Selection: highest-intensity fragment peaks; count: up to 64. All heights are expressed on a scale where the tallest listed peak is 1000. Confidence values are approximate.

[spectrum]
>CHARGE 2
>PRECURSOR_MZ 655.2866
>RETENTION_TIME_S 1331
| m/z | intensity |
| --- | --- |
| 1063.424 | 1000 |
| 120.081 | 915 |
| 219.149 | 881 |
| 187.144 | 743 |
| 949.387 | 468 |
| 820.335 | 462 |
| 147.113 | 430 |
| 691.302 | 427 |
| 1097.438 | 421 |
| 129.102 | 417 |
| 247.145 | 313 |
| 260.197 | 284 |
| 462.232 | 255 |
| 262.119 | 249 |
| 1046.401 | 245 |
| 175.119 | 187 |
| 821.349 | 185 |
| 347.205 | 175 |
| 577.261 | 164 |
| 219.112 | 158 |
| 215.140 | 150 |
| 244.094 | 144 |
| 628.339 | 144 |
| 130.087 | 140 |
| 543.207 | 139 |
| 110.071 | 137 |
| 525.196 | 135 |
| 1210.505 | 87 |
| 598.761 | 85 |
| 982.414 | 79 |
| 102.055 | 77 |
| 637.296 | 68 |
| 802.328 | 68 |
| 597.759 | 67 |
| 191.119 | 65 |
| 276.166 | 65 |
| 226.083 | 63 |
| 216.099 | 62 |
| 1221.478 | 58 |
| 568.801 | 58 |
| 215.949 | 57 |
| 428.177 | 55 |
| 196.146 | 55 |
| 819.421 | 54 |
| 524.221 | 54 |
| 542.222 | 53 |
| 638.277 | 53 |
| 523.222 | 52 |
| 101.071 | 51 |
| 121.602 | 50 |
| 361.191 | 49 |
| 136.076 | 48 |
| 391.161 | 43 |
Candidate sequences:
1) VFNEENDDATR (near certain)
Mods: none
Formula: C53H80N16O23
Calculated mass: 1308.5582 Da
Precursor error: +0.3 ppm
Intensity explained: 59%
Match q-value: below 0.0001
Observed mass: 1308.559 Da
Explained peaks: [(1063.424, "y9"), (120.081, "F immonium"), (219.149, "a2"), (949.387, "y8"), (820.335, "y7"), (691.302, "y6"), (247.145, "b2"), (462.232, "y4"), (262.119, "internal FN"), (1046.401, "y9-NH3"), (175.119, "y1"), (347.205, "y3"), (577.261, "y5"), (244.094, "internal NE"), (1210.505, "y10"), (102.055, "E immonium"), (802.328, "y7-H2O"), (276.166, "y2"), (226.083, "internal NE-H2O"), (216.099, "internal NE-CO"), (523.222, "y9-H2O 2+"), (361.191, "b3"), (391.161, "internal FNE")]

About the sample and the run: Sampled organism(s): Nasonia vitripennis. Tissues crushed in liquid nitrogen, lysed in PBS with 0.1% SDS and protease inhibitors; 15 µg short-run SDS-PAGE, single band in-gel reduced, alkylated, trypsin-digested; label-free nanoLC-MS/MS on Q Exactive HF. The proteins underwent trypsin digestion. Instrument: Q Exactive HF.